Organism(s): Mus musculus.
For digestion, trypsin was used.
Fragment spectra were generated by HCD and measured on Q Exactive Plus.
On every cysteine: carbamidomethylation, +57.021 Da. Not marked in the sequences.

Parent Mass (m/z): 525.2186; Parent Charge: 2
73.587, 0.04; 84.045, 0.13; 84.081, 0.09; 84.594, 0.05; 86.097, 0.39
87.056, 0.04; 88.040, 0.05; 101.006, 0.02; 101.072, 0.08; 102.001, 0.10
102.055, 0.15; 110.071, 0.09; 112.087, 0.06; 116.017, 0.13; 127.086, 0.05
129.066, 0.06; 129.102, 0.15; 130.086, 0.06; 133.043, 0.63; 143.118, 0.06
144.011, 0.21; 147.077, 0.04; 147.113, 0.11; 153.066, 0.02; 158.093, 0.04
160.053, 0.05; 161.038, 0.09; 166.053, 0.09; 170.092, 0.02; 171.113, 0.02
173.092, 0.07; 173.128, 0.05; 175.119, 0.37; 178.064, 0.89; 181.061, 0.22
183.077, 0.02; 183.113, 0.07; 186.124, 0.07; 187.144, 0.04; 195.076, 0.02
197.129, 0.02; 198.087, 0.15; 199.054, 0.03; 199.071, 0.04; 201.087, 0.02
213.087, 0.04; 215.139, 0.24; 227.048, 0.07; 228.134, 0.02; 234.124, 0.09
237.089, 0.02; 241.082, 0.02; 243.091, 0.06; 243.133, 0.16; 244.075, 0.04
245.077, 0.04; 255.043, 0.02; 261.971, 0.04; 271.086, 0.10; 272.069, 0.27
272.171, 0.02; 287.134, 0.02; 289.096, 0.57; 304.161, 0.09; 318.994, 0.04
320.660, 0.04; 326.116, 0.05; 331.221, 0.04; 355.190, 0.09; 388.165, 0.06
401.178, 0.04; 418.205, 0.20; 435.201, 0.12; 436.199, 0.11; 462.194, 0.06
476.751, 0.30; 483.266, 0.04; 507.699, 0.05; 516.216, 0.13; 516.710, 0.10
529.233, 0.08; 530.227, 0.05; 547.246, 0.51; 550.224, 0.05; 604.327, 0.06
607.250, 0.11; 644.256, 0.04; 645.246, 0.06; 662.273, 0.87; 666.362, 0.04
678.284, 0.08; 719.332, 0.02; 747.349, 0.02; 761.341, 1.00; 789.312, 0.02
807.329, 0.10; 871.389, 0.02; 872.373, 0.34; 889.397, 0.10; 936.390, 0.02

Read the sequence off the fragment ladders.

The precursor at m/z 525.2186 with charge 2+ has a neutral mass of 1048.423 Da.

Reading from the C-terminal end, the y series starts at water plus a proton (19.018):
y1 175.119: +156.101 = R
y2 304.161: +129.042 = E
y3 418.205: +114.044 = N
y4 547.246: +129.041 = E
y5 662.273: +115.027 = D
y6 761.341: +99.068 = V
y7 889.397: +128.056 = Q
How far from the last y ion to MH+? 160.03 = C(+57.02)

In the b series, reading runs from the N-terminus and begins at a proton (1.007):
b2 289.096: +288.089 = a gap that could be C(+57.02) + Q
b3 388.165: +99.069 = V

The matching peptide is CQVDENER; 1048.424 Da is its calculated mass.

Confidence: 99%
Matched peaks: 175.119: y1 +R | 304.161: y2 +E | 418.205: y3 +N | 547.246: y4 +E | 662.273: y5 +D | 761.341: y6 +V | 889.397: y7 +Q | 289.096: b2 +CQ | 388.165: b3 +V | 158.093: y1-NH3 | 287.134: y2-NH3 | 401.178: y3-NH3 | 529.233: y4-H2O | 644.256: y5-H2O | 645.246: y5-NH3 | 871.389: y7-H2O | 872.373: y7-NH3 | 436.199: y7-H2O²⁺ | 271.086: b2-H2O | 272.069: b2-NH3 | 133.043: a1 | 516.216: parent-H2O²⁺ | 516.710: parent-NH3²⁺ | 228.134: int QV | 245.077: int DE | 84.045: imm. E-H2O | 87.056: imm. N | 88.040: imm. D | 101.072: imm. Q | 102.055: imm. E | 112.087: imm. R-NH3
Probably mixed in: LEEAGDGCAK, 2+, precursor 525.23. Ions: 147.113: y1 | 243.133: b2 | 435.201: y4 | 550.224: y5 | 607.250: y6 | 678.284: y7 | 807.329: y8